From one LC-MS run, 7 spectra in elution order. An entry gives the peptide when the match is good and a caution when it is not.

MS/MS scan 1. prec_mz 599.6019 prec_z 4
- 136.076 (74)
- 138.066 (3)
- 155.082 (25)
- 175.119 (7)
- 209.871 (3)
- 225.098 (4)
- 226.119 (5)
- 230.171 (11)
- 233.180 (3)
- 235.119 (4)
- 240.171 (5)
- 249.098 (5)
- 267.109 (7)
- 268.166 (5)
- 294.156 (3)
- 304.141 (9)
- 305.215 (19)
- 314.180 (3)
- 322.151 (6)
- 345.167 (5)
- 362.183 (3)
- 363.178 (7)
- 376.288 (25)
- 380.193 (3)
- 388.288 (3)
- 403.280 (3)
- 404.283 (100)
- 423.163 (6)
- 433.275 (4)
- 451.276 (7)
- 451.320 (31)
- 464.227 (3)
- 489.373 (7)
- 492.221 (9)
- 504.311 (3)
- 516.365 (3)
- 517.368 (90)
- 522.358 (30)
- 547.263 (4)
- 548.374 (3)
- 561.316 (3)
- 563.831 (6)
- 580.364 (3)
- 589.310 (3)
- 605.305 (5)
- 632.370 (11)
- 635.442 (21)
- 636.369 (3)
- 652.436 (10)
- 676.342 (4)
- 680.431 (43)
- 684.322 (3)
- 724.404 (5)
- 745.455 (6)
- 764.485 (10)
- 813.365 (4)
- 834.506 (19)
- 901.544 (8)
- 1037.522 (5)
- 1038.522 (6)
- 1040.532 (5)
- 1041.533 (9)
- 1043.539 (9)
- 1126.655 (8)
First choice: [TMTpro]-VIYPGLPSHPQHELAK[TMTpro] isolated at M+1 99%
Neutral mass: 2394.378 Da (M+1 peak)
Interpreted peaks: Imm-Y at 136.076, int(PG) at 155.082, int(SH) at 225.098, int(PQ) at 226.119, int(HP) at 235.119, int(HE-H2O) at 249.098, int(HE) at 267.109, int(PGL) at 268.166, int(PSH-H2O) at 304.141, cleaved tag at 305.215, int(PSH) at 322.151, int(HEL-H2O) at 362.183, int(HPQ) at 363.178, a1 at 376.288, int(HEL) at 380.193, b1 at 404.283, y5++ at 451.276, y1 at 451.320, a2 at 489.373, int(PQHE) at 492.221, b2 at 517.368, y2 at 522.358, int(PSHPQ) at 547.263, y7++ at 563.831, int(PGLPSH) at 589.310, int(PQHEL) at 605.305, y3 at 635.442, a3 at 652.436, int(PQHELA) at 676.342, b3 at 680.431, int(PSHPQH) at 684.322, y10++ at 724.404, y4 at 764.485, b5 at 834.506, y5 at 901.544, y7 at 1126.655

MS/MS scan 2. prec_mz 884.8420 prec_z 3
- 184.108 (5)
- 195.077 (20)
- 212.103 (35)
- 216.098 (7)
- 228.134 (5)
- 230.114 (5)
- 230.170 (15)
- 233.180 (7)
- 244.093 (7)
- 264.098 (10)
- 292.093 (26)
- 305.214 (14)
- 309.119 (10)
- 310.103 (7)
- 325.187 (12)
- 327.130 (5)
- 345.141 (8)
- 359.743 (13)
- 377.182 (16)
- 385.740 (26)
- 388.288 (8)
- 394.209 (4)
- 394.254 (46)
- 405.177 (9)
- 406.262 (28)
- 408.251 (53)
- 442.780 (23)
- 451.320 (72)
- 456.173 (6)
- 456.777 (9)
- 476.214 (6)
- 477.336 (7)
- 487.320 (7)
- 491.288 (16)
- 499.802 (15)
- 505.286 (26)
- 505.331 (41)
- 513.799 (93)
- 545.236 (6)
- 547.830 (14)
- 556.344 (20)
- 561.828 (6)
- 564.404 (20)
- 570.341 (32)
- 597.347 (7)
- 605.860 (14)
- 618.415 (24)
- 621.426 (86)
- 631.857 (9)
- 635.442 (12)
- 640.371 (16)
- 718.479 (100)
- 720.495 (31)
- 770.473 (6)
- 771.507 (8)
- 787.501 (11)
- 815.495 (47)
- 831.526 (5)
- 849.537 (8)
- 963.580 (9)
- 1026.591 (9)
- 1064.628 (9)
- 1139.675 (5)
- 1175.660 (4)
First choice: [TMTpro]-TVLM[Oxidation]NPNIASVQTNEVGLK[TMTpro] 90%
Neutral mass: 2651.504 Da
Interpreted peaks: cleaved tag at 305.214, int(PNI) at 325.187, int(TNE-H2O) at 327.130, int(TNE) at 345.141, b1 at 406.262, y1 at 451.320, a2 at 477.336, b2-H2O at 487.320, b2 at 505.331, y2 at 564.404, b3 at 618.415, y3 at 621.426, y4 at 720.495, b5-CH4SO at 815.495, y5-H2O at 831.526, y5 at 849.537, y6 at 963.580, b7-CH4SO at 1026.591, y7 at 1064.628, b8-CH4SO at 1139.675, y8-NH3 at 1175.660

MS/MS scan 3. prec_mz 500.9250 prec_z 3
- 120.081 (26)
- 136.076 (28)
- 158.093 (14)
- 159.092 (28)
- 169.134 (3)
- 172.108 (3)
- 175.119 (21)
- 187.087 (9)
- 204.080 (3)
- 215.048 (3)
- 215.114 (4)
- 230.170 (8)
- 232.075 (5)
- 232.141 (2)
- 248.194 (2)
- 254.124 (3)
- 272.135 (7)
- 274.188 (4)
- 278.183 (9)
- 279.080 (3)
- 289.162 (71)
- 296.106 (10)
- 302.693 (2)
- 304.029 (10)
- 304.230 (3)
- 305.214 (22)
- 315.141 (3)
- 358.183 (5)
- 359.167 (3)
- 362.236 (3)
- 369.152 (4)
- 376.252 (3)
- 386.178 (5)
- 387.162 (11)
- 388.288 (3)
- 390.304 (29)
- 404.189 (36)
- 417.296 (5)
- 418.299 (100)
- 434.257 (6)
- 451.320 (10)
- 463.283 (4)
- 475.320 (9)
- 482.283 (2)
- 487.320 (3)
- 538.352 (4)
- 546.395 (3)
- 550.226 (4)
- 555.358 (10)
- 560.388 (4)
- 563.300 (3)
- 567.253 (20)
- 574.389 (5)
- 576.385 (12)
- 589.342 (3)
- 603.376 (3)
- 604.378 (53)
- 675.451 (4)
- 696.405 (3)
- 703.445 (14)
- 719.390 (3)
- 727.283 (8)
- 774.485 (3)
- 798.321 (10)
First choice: [TMTpro]-LWVAC[Carbamidomethyl]YN[Deamidated]GGR 99%
Neutral mass: 1499.753 Da
Interpreted peaks: Imm-Y at 136.076, y1-NH3 at 158.093, Imm-W at 159.092, y1 at 175.119, int(AC[Carbamidomethyl]-CO) at 204.080, y2-NH3 at 215.114, int(AC[Carbamidomethyl]) at 232.075, y2 at 232.141, y3-NH3 at 272.135, y3 at 289.162, cleaved tag at 305.214, y4-H2O at 386.178, y4-NH3 at 387.162, a1 at 390.304, y4 at 404.189, b1 at 418.299, y5-NH3 at 550.226, y5 at 567.253, a2 at 576.385, b2 at 604.378, a3 at 675.451, b3 at 703.445, y6 at 727.283, b4 at 774.485, y7 at 798.321

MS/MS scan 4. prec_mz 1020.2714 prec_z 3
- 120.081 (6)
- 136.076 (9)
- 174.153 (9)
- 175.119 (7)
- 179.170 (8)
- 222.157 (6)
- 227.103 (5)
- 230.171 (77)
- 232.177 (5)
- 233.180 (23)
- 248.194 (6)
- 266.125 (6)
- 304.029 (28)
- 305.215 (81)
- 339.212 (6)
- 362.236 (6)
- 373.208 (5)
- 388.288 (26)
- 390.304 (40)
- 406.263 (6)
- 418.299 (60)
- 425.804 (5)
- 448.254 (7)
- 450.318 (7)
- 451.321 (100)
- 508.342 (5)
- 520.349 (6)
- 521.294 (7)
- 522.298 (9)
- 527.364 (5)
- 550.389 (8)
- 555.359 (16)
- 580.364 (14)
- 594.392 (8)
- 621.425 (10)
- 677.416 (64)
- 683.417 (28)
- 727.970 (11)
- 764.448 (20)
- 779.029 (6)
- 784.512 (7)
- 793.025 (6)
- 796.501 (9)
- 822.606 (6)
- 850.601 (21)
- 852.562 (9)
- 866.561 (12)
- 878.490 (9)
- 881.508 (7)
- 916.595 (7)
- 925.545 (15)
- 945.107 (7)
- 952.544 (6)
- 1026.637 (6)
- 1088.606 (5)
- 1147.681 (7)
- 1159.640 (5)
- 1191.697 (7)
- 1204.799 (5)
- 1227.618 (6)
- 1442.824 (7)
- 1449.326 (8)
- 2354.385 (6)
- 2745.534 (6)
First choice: [TMTpro]-IK[TMTpro]PTRPLGLFVGYENSPEK[TMTpro] isolated at M+1 99%
Neutral mass: 3057.792 Da (M+1 peak)
Interpreted peaks: Imm-F at 120.081, Imm-Y at 136.076, int(PE) at 227.103, cleaved tag at 305.215, y3++ at 339.212, a1 at 390.304, b1 at 418.299, b2++ at 425.804, y1 at 451.321, y2 at 580.364, b5-NH3++ at 594.392, y3 at 677.416, b8-NH3++ at 727.970, y4 at 764.448, b9-NH3++ at 784.512, b9++ at 793.025, a2 at 822.606, b2 at 850.601, b10++ at 866.561, y5 at 878.490, b15++ at 1147.681, b5 at 1204.799, y8 at 1227.618

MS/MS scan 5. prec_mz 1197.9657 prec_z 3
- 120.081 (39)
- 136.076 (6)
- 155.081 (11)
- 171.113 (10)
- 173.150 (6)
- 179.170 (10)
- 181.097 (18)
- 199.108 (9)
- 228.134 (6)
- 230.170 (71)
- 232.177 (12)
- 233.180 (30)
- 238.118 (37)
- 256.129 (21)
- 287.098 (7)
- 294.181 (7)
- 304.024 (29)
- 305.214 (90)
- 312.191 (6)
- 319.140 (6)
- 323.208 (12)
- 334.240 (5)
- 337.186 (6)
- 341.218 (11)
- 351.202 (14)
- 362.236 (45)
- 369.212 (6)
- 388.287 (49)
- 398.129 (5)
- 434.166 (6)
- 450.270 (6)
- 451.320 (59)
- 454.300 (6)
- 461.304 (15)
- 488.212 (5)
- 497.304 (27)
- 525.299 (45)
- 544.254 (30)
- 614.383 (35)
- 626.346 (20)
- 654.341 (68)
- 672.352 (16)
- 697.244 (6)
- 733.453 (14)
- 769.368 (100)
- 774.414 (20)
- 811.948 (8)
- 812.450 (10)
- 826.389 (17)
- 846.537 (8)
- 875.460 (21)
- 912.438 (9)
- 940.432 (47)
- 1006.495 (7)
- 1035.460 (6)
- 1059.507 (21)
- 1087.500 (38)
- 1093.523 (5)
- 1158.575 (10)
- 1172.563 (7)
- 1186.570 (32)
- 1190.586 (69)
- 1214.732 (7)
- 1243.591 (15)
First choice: [TMTpro]-GYEN[Deamidated]GNFVGPTIISNVK[TMTpro]PSMTC[Carbamidomethyl]YK[TMTpro] isolated at M+2 90%
Neutral mass: 3590.875 Da (M+2 peak)
Interpreted peaks: Imm-F at 120.081, Imm-Y at 136.076, int(GP) at 155.081, int(PT-CO) at 171.113, int(PT-H2O) at 181.097, int(PT) at 199.108, int(GPT-H2O) at 238.118, int(GPT) at 256.129, int(N[Deamidated]GN) at 287.098, int(PTI-H2O) at 294.181, cleaved tag at 305.214, int(PTI) at 312.191, int(GNF) at 319.140, a1 at 334.240, b1 at 362.236, int(GPTI) at 369.212, int(N[Deamidated]GNF) at 434.166, y1 at 451.320, a2 at 497.304, b2 at 525.299, y2 at 614.383, a3 at 626.346, b3 at 654.341, int(SNVK[TMTpro]) at 733.453, b4 at 769.368, y3 at 774.414, y8++ at 811.948, y8++ isotope at 812.450, b5 at 826.389, y4 at 875.460, a6 at 912.438, b6 at 940.432, y5 at 1006.495, a7 at 1059.507, b7 at 1087.500, y6 at 1093.523, a8 at 1158.575, b8 at 1186.570, y7 at 1190.586, b9 at 1243.591

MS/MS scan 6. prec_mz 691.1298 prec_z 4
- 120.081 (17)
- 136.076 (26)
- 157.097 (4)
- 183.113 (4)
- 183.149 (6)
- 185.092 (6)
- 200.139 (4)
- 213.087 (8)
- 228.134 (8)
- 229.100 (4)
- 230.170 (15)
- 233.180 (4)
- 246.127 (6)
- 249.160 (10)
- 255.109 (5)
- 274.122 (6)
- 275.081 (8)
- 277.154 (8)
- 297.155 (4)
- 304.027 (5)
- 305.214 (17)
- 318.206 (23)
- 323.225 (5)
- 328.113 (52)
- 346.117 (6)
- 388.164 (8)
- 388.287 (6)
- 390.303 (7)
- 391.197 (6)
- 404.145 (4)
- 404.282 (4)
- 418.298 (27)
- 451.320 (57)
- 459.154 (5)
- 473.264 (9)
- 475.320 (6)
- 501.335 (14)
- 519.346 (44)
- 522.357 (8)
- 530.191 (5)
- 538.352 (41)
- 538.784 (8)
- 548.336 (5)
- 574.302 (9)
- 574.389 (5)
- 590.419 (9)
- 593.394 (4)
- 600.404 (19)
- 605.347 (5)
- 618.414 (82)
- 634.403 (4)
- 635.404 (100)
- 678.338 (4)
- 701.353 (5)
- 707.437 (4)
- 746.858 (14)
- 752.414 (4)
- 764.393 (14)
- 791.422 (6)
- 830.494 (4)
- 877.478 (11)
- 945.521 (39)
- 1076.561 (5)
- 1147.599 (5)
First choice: [TMTpro]-LTVPDDM[Oxidation]AANC[Carbamidomethyl]IYLNIPSK[TMTpro] isolated at M+2 75%; alternatively [TMTpro]-LTVPDDM[Oxidation]AAN[Deamidated]C[Carbamidomethyl]IYLNIPSK[TMTpro] isolated at M+1 5%
Neutral mass: 2760.490 Da (M+2 peak)
Interpreted peaks (best match): Imm-Y at 136.076, int(PS-CO) at 157.097, int(PS) at 185.092, int(LN-CO) at 200.139, int(PD) at 213.087, int(LN) at 228.134, int(C[Carbamidomethyl]I-CO) at 246.127, int(IY-CO) at 249.160, int(C[Carbamidomethyl]I) at 274.122, int(NC[Carbamidomethyl]) at 275.081, int(IY) at 277.154, cleaved tag at 305.214, y3++ at 318.206, int(PDD) at 328.113, int(ANC[Carbamidomethyl]) at 346.117, int(NC[Carbamidomethyl]I) at 388.164, a1 at 390.303, int(YLN) at 391.197, b1 at 418.298, y1 at 451.320, b2-H2O at 501.335, b2 at 519.346, y2 at 538.352, a3 at 590.419, b3-H2O at 600.404, b3 at 618.414, y3 at 635.404, b5 at 830.494, b6 at 945.521

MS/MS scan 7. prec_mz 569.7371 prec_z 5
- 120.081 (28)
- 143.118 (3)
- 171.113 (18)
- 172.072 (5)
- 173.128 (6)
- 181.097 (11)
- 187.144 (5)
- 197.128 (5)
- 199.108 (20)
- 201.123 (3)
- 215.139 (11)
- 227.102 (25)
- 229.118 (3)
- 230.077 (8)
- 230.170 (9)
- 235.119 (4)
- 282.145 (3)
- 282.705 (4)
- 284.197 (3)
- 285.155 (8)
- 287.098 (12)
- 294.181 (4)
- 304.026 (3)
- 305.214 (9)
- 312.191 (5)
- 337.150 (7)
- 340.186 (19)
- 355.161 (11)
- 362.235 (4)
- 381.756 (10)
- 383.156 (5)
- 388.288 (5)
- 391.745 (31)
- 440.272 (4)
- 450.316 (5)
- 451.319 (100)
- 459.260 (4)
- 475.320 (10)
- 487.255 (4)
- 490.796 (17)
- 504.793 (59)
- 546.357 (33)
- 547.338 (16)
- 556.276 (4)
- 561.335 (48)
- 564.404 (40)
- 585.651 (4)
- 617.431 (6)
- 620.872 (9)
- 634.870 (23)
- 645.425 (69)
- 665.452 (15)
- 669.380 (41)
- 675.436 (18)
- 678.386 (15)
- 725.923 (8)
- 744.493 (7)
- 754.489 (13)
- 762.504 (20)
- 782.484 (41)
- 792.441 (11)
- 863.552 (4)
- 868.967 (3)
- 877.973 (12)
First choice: [TMTpro]-GIAVHPELFSIDNGLLTPTLK[TMTpro] isolated at M+1 99%
Neutral mass: 2843.649 Da (M+1 peak)
Interpreted peaks: Imm-F at 120.081, int(AV-CO) at 143.118, int(AV) at 171.113, int(NG) at 172.072, int(SI-CO) at 173.128, int(TP-H2O) at 181.097, int(LT-CO) at 187.144, int(LT-H2O) at 197.128, int(TP) at 199.108, int(SI) at 201.123, int(LT) at 215.139, int(PE) at 227.102, int(ID) at 229.118, int(DN) at 230.077, int(HP) at 235.119, y2++ at 282.705, int(IAV) at 284.197, int(NGL) at 285.155, int(DNG) at 287.098, int(LTP-H2O) at 294.181, cleaved tag at 305.214, int(LTP) at 312.191, int(PEL) at 340.186, b1 at 362.235, y4++ at 381.756, b5++ at 391.745, b6++ at 440.272, y1 at 451.319, b2 at 475.320, int(PELF) at 487.255, b7++ at 504.793, b3 at 546.357, b8++ at 561.335, y2 at 564.404, a4 at 617.431, b9++ at 634.870, b4 at 645.425, y3 at 665.452, b10-H2O++ at 669.380, b10++ at 678.386, b11-H2O++ at 725.923, y4-H2O at 744.493, a5 at 754.489, y4 at 762.504, b5 at 782.484, b12++ at 792.441, y5 at 863.552, b14-H2O++ at 868.967, b14++ at 877.973

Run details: The sample originates from Rattus norvegicus. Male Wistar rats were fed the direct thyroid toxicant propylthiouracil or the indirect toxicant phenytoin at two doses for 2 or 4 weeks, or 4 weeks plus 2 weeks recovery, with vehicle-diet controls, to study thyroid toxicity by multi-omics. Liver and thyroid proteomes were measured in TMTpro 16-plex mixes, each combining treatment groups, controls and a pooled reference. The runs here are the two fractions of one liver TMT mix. Tissue lysed in RIPA buffer with inhibitors; SP3 digestion with trypsin; TMTpro 16-plex labelling; two fractions; nano-LC (UltiMate 3000, NanoMate ESI) on Q Exactive HF, top-15 data-dependent acquisition. Sample details: strain: Wistar (RjHan:WI), male; material: liver; fraction: 1. Enzymatic digestion was performed using trypsin. Instrument and fragmentation method: Q Exactive HF, HCD.